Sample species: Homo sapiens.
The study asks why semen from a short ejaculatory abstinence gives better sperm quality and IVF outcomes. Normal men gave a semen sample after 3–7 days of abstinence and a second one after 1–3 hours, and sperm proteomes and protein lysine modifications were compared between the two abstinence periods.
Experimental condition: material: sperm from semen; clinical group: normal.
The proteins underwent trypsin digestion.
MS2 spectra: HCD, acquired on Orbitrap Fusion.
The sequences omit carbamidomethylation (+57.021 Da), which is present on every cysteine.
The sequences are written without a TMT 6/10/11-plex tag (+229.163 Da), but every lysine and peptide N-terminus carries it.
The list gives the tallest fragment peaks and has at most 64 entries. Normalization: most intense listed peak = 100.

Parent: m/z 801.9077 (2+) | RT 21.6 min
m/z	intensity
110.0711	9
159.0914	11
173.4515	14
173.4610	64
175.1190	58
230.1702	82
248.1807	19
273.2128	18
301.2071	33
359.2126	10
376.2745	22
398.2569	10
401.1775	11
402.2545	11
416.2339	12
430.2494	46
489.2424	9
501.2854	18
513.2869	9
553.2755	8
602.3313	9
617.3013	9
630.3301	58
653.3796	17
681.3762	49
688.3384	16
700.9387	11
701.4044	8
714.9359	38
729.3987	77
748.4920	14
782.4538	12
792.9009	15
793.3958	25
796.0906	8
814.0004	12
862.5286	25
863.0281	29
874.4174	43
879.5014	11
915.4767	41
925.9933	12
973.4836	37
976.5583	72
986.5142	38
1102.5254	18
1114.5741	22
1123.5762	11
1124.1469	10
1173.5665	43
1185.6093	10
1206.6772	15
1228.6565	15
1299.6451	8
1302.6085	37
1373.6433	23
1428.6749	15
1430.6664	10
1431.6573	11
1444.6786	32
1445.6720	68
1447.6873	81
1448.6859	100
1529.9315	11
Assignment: AEAEVWAQANER - very high, 99%
Molecular formula: C66[13C]4H108N19[15N]O23; Calculated monoisotopic mass: 1601.8001 Da; Precursor error: +0.5 ppm; Explained intensity: 48%; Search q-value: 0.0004; Protein match: Uncharacterized protein C6orf163 (C6orf163, Q5TEZ5); Location: 74-85; Organism: Homo sapiens; Observed mass: 1601.801 Da
Peaks accounted for: W immonium = 159.0914, y1 = 175.1190, intact tag = 230.1702, a1 = 273.2128, b1 = 301.2071, y3-NH3 = 401.1775, a2 = 402.2545, b2 = 430.2494, y4 = 489.2424, b3 = 501.2854, a4 = 602.3313, y5 = 617.3013, b4 = 630.3301, y6 = 688.3384, a5 = 701.4044, b5 = 729.3987, precursor-H2O++ = 792.9009, precursor-NH3++ = 793.3958, y7 = 874.4174, b6 = 915.4767, y8 = 973.4836, b7 = 986.5142, y9 = 1102.5254, b8 = 1114.5741, y10 = 1173.5665, b9 = 1185.6093, b10 = 1299.6451, y11 = 1302.6085